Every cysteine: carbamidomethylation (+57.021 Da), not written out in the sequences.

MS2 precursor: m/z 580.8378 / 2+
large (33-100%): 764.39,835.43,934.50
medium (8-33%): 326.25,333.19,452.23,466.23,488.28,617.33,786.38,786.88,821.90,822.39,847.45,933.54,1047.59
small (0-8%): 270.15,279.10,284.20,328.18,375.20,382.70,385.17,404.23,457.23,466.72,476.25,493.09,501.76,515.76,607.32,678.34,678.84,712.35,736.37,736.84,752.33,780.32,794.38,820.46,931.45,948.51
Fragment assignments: 375.20: y3 +AER, 488.28: y4 +L, 617.33: y5 +E, 764.39: y6 +F, 382.70: y6(2+), 835.43: y7 +A, 934.50: y8 +V, 1047.59: y9 +L, 326.25: b3 +ILV
Top candidate: ILVAFELAER
Confidence: very high, 99%
Other candidates: none
Modifications: none | Explained intensity: 57% | Backbone bonds with an ion: 7 of 9 | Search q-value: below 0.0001 | Neutral mass: 1159.661 Da | Residues whose order the peaks leave open: A8-R10

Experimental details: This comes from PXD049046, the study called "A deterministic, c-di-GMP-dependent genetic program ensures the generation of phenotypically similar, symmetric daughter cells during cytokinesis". The specimen is from Myxococcus xanthus. The study asks how the diguanylate cyclase DmxA is recruited to the cell division site in Myxococcus xanthus and how its cytokinesis-timed c-di-GMP burst yields phenotypically similar daughter cells. Proximity labelling with miniTurbo-tagged baits (DmxA, FtsK) versus an sfGFP-miniTurbo control was used in cephalexin-treated cells to find divisome partners. Sample conditions: material: cells; treatment: biotin 100 µM and cephalexin 35 µg/ml; time: 4 h; medium: 1% CTT liquid medium; extract: streptavidin enrichment of biotinylated proteins, on-bead tryptic digest. Cleaved with trypsin. The measurements used Orbitrap Exploris 480 as the mass spectrometer and HCD for fragmentation.